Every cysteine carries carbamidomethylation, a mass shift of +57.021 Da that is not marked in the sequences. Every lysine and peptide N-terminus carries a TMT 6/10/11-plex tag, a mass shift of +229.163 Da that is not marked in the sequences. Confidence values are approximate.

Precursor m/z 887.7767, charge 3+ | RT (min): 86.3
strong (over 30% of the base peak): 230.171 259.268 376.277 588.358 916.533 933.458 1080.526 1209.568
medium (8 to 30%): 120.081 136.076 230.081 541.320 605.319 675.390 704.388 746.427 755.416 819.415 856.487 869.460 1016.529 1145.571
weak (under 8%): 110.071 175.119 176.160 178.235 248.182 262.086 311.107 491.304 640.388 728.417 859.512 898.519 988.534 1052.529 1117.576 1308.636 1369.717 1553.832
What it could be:
1. M(+15.99)LDVNNFEYM(+15.99)NIGLASPDK | 0.90
Modifications: oxidation on M1 and oxidation on M10; Formula: C111[13C]8H187N25[15N]2O37S2; Theoretical neutral mass: 2660.3232 Da; Precursor error: -5.6 ppm; Share of listed intensity explained: 45%; Bonds covered: 9 of 18; From protein: DNA-directed RNA polymerase subunit beta' (rpoC, P37871); Organism: Bacillus subtilis; Observed mass: 2660.308 Da; Order taken from the database: M1-D3, N5-I12
Fragment annotation:
* 376.28 = y1
* 491.30 = y2
* 588.36 = y3
* 675.39 = y4
* 746.43 = y5
* 859.51 = y6
* 916.53 = y7
* 605.32 = b3
* 704.39 = b4
* 728.42 = y5-H2O
* 898.52 = y7-H2O
* 541.32 = b3-CH4SO
* 640.39 = b4-CH4SO
* 120.08 = immonium F
* 136.08 = immonium Y
* 230.17 = whole tag

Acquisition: The sample under study is from Bacillus subtilis PY79. Sample details: strain: PY79; material: mature spores; extract: high pH reversed-phase peptide fraction; fraction: 3. enzyme=trypsin. Spectra from Orbitrap Fusion.